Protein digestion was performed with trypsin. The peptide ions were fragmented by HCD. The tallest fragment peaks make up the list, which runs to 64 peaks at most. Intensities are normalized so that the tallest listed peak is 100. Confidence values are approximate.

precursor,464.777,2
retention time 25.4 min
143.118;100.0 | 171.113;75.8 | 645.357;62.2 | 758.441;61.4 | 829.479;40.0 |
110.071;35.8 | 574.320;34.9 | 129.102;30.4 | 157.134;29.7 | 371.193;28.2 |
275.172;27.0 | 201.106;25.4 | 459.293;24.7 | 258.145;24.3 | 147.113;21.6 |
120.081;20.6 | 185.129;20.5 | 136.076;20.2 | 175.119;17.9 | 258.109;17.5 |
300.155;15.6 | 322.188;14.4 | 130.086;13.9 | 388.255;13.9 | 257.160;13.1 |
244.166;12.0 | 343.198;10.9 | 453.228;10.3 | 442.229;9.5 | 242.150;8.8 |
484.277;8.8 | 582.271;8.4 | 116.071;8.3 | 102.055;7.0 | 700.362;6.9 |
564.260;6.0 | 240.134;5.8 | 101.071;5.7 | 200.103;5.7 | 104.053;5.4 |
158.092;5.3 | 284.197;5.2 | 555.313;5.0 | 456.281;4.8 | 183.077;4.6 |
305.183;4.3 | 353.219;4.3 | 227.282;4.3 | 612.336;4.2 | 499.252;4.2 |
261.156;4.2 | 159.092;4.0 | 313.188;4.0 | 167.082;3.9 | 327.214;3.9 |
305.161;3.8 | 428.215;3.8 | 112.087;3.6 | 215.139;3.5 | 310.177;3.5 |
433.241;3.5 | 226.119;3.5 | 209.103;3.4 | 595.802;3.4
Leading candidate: VALADALQK (very high)
Modified residues: none | Formula: C41H73N11O13 | Monoisotopic mass: 927.5389 Da | Matched intensity: 68% | Bond coverage: 8 of 8 | Precursor neutral mass: 927.539 Da | Residues the ladder does not order: none
Matched peaks: 143.118 a2; 171.113 b2; 645.357 y6; 758.441 y7; 829.479 y8; 574.320 y5; 129.102 y1-H2O; 157.134 int. AL-CO; 371.193 int. ALAD; 275.172 y2; 459.293 y4; 258.145 y2-NH3; 147.113 y1; 185.129 int. AL; 258.109 int. ADA; 300.155 int. LAD; 130.086 y1-NH3; 388.255 y3; 257.160 y2-H2O; 242.150 int. LQ; 101.071 imm(Q); 284.197 b3; 313.188 int. ALQ; 428.215 int. DALQ